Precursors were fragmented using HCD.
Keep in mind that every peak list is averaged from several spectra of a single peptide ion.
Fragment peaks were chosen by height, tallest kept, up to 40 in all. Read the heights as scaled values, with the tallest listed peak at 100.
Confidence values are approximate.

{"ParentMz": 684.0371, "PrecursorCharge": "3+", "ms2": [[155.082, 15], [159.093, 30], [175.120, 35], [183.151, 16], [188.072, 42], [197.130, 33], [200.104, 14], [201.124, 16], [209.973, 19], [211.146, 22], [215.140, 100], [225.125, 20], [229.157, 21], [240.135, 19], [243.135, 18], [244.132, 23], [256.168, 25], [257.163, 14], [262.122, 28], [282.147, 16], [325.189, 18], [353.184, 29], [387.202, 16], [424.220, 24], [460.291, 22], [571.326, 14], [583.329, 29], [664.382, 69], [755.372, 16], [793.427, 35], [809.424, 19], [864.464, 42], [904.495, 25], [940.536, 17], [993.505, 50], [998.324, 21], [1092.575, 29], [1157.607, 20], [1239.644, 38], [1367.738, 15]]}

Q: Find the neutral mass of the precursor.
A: (m/z − 1.00728) × 3 = 2049.089 Da.

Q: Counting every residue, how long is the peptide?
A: The peptide has 19 residues.

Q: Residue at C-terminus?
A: It is arginine (R).

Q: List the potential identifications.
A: EIGAAIQKFVEAEGFSVVR 0.99

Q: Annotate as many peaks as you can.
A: y1 at 175.120 | internal GAA at 200.104 | a2 at 215.140 | b2-H2O at 225.125 | b2 at 243.135 | internal AAI at 256.168 | y2-NH3 at 257.163 | b3-H2O at 282.147 | b4-H2O at 353.184 | b5-H2O at 424.220 | y4 at 460.291 | y6 at 664.382 | y7 at 793.427 | y8 at 864.464 | y17^2+ at 904.495 | b9-H2O at 940.536 | y9 at 993.505 | y10 at 1092.575 | y11 at 1239.644 | y12 at 1367.738